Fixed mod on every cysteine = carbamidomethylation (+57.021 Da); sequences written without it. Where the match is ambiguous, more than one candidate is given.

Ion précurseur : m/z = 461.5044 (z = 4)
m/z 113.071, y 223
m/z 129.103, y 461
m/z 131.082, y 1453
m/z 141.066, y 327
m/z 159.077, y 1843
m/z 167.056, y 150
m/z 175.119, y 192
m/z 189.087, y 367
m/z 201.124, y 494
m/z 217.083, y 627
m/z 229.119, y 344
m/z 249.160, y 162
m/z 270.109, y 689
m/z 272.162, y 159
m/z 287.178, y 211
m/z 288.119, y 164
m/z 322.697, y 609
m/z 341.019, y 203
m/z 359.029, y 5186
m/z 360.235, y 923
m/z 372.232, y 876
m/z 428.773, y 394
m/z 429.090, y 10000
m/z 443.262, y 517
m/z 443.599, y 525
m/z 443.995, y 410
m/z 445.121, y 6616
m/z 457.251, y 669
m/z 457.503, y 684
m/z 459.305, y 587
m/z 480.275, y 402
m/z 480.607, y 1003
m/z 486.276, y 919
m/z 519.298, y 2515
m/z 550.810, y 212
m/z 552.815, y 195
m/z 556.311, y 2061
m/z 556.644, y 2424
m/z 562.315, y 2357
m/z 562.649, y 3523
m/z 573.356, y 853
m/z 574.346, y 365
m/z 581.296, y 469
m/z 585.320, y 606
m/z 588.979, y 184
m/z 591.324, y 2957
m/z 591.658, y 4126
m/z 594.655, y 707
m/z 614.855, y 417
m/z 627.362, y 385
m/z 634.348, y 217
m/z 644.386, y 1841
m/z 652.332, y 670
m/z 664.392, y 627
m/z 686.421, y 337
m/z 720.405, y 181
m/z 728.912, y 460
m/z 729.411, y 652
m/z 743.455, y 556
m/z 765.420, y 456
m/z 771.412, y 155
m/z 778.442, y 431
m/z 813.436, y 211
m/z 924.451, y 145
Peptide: ASEVEVKN[Deamidated]EIVANVGKR, probability 0.99
Modifications: deamidation on N8 | Formula: C78H135N23O28 | Monoisotopic mass: 1841.9847 Da | Source protein: Leucine-rich repeat flightless-interacting protein 1 (LRRFIP1, Q32MZ4) | Location: 299-315 | Taxon: Homo sapiens | Measured neutral mass: 1841.988 Da
Peak annotations: 591.66: y16+++ M+1, 562.65: y15+++ M+1, 591.32: y16+++, 519.30: y14+++, 562.32: y15+++, 159.08: b2+, 644.39: y6+, 131.08: a2+, 360.24: y3+, 486.28: y13+++, 372.23: y7++, 270.11: b3-H2O+, 457.50: precursor-NH3++++ M+1, 457.25: precursor-NH3++++, 729.41: y13++ M+1, 664.39: y12++, 322.70: y6++, 459.31: y4+, 743.46: y7+, 443.60: y12+++ M+1, 443.26: y12+++, 728.91: y13++, 778.44: y14++, 614.86: y11++, 428.77: y8++, 627.36: y6-NH3+, 141.07: b2-H2O+, 550.81: y10++, 287.18: y5++, 175.12: y1+, 720.41: y13-NH3++, 288.12: b3+

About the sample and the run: organism=Homo sapiens. The proteins underwent trypsin digestion. Ions fragmented via HCD.